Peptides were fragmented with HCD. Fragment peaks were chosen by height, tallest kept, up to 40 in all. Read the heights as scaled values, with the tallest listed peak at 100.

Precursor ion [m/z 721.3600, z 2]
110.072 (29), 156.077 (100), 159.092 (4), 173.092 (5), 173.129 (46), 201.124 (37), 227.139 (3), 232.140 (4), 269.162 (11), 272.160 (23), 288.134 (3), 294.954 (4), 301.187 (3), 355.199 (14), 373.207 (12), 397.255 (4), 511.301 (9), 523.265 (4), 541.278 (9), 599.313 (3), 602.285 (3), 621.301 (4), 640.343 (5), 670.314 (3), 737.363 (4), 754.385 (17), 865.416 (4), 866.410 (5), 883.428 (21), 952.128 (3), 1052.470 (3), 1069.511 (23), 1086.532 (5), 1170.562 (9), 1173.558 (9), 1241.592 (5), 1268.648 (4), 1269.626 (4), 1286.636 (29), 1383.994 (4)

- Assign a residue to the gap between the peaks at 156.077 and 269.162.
  They sit 113.085 apart, and that matches leucine or isoleucine (L/I) (residue mass 113.084).

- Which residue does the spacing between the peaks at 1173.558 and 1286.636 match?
  The separation is 113.078, consistent with leucine or isoleucine (L/I) at residue mass 113.084.

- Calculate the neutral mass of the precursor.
  The m/z less the proton mass (1.00728), all multiplied by 2, is 1440.705 Da.

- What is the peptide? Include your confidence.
  SLATWENENKIH
Probability: 99%

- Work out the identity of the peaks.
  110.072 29 imm(H)
156.077 100 y1
159.092 4 imm(W)
173.092 5 internal AT
173.129 46 a2
201.124 37 b2
227.139 3 unknown
232.140 4 unknown
269.162 11 y2
272.160 23 b3
288.134 3 internal TW
294.954 4 unknown
301.187 3 unknown
355.199 14 b4-H2O
373.207 12 b4
397.255 4 y3
511.301 9 y4
523.265 4 unknown
541.278 9 b5-H2O
599.313 3 unknown
602.285 3 unknown
621.301 4 y10^2
640.343 5 y5
670.314 3 unknown
737.363 4 y6-NH3
754.385 17 y6
865.416 4 y7-H2O
866.410 5 y7-NH3
883.428 21 y7
952.128 3 unknown
1052.470 3 unknown
1069.511 23 y8
1086.532 5 unknown
1170.562 9 y9
1173.558 9 b10
1241.592 5 y10
1268.648 4 unknown
1269.626 4 b11-NH3
1286.636 29 b11
1383.994 4 unknown

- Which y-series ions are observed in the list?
  y1, y2, y3, y4, y5, y6, y7, y8, y9 and y10.

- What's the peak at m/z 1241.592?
  m/z 1241.592: y10, the last 10 residues (ATWENENKIH), charge 1+.